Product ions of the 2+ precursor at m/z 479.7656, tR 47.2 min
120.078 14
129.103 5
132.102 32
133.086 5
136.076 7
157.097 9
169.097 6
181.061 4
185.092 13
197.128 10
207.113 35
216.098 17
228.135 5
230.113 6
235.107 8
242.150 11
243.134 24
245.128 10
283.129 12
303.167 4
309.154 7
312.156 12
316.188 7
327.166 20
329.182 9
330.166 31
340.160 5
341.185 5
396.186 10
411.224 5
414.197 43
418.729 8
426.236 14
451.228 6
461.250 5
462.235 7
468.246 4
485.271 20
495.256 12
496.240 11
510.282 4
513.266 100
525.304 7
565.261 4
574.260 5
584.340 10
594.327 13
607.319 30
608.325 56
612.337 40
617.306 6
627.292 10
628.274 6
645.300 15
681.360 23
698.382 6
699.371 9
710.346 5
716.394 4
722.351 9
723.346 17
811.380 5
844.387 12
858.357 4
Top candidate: SPTQVVSQL - 0.99
Error: +3.7 ppm; Explained intensity: 56%; Cleavages seen: 6 of 8; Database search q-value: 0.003; From protein: Myocardin-related transcription factor A (MRTFA, Q969V6); Precursor neutral mass: 957.517 Da
Interpreted peaks: 132.10 y1, 157.10 a2, 185.09 b2, 216.10 internal-SQ, 228.14 internal-QV, 230.11 internal-TQ, 242.15 y2-18, 243.13 y2-17, 309.15 internal-PTQ-18, 327.17 internal-PTQ, 329.18 y3-18, 330.17 y3-17, 396.19 b4-18, 414.20 b4, 426.24 internal-PTQV, 485.27 a5, 495.26 b5-18, 496.24 b5-17, 513.27 b5, 525.30 internal-PTQVV, 584.34 a6, 594.33 b6-18, 612.34 b6, 681.36 b7-18, 699.37 b7

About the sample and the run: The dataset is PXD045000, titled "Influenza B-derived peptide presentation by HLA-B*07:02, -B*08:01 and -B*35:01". The sample material stems from Homo sapiens. The sample: strain: C1R.B*35:01; material: B-lymphoblastoid cells; genotype: transfected with HLA-B*35:01; treatment: uninfected; extract: HLA class I peptides immunopurified with W6/32 antibody; fraction: pool 6. No enzymatic digestion preceded the measurement of these peptides. MS/MS acquired on Q Exactive.